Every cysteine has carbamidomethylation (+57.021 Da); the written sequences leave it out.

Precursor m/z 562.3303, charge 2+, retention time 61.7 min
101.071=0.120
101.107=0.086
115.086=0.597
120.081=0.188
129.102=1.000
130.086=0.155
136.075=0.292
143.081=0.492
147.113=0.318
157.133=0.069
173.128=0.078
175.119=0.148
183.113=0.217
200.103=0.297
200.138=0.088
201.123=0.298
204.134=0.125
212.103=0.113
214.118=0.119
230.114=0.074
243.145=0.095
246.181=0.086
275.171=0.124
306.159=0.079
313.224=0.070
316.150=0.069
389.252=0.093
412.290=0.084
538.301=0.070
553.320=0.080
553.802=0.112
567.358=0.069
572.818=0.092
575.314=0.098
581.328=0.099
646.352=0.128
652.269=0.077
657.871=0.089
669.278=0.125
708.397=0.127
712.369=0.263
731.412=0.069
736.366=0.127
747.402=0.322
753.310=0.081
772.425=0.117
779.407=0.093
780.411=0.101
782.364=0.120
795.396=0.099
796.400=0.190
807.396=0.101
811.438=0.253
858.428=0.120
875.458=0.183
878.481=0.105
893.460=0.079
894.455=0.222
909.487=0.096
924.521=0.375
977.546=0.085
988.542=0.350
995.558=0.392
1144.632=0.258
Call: KALVMSTFVK
Confidence in the match: 99%
Monoisotopic mass: 1122.6471 Da | Error: -0.9 ppm | Backbone bonds with an ion: 8 of 9 | Residues whose order the peaks leave open: S6-T7
Ions assigned: 101.107 (a1), 120.081 (F immonium), 129.102 (y1-H2O), 130.086 (y1-NH3), 147.113 (y1), 183.113 (b2-NH3), 200.138 (b2), 246.181 (y2), 313.224 (b3), 412.290 (b4), 553.320 (p-H2O++), 581.328 (y5), 712.369 (y6), 731.412 (b7), 811.438 (y7), 878.481 (b8), 924.521 (y8), 977.546 (b9), 995.558 (y9)

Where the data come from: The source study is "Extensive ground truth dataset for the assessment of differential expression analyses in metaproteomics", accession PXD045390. For digestion, trypsin was used. The spectra come from Orbitrap Exploris 480, and fragmentation was by HCD.